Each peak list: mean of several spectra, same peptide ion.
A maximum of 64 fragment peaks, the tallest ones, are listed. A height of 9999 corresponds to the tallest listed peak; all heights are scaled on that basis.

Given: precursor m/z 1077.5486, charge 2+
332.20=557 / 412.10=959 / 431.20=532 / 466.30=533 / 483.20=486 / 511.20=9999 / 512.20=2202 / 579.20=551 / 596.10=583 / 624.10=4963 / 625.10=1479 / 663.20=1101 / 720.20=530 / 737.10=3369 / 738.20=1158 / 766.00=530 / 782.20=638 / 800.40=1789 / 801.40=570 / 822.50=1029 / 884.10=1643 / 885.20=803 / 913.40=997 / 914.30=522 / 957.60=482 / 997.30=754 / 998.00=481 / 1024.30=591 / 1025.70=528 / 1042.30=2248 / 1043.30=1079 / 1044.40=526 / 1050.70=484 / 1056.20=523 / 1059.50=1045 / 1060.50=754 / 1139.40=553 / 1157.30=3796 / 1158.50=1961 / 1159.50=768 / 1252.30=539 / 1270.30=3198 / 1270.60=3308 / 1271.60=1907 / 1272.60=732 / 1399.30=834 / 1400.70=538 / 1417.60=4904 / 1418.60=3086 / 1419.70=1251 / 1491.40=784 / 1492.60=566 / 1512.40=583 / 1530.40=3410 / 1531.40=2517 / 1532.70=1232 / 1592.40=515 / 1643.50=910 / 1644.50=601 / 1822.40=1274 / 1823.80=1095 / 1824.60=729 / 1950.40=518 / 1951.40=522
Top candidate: Q(pyro)EGNVILFIDELHTMVGAGK (prob. 99%)
Formula: C96H152N24O30S
Explained intensity: 80%
Protein match: Chaperone protein ClpB (clpB, P63284)
Organism: Escherichia coli
Ion assignments:
332.20 → y4
412.10 → b4
431.20 → y5
483.20 → a5
511.20 → b5
512.20 → b5+i
579.20 → y11(2+)
596.10 → a6
624.10 → b6
625.10 → b6+i
663.20 → y7
720.20 → b7-NH3
737.10 → b7
738.20 → b7+i
766.00 → y14(2+)
782.20 → y8-H2O
800.40 → y8
801.40 → y8+i
822.50 → y15(2+)
884.10 → b8
885.20 → b8+i
913.40 → y9
914.30 → y9+i
957.60 → y18(2+)
997.30 → b9
1024.30 → y10-H2O
1042.30 → y10
1043.30 → y10+i
1139.40 → y11-H2O
1157.30 → y11
1158.50 → y11+i
1252.30 → y12-H2O
1270.60 → y12
1271.60 → y12+i
1417.60 → y13
1418.60 → y13+i
1491.40 → b13
1492.60 → b13+i
1530.40 → y14
1531.40 → y14+i
1592.40 → b14
1643.50 → y15
1644.50 → y15+i

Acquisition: The origin of the sample is Escherichia coli. Fragmentation type: CID. MS2 resolution: low (0.5 m/z tolerance).